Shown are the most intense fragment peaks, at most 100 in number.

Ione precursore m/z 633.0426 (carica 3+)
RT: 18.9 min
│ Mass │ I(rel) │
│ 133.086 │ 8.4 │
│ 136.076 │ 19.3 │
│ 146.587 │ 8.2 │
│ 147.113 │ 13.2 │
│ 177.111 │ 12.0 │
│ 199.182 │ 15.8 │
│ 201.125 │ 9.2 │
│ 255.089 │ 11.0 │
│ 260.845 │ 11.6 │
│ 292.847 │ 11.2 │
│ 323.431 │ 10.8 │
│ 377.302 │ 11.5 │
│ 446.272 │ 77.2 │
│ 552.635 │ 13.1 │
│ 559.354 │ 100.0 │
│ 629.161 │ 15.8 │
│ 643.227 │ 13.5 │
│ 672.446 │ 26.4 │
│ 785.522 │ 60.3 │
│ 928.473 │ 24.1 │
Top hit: AKLEDLSGNIAILIGTLR
Chance of being right: 90%
PTMs: none; Molecular formula: C84H149N23O26; Share of listed intensity explained: 63%; Bond coverage: 5 of 17; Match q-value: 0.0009; Measured neutral mass: 1896.106 Da
Labelled peaks:
559.354: y5
446.272: y4
785.522: y7
672.446: y6
928.473: b9
201.125: int. LS

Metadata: Sample conditions: organism: Helicobacter pylori. The digestion used trypsin.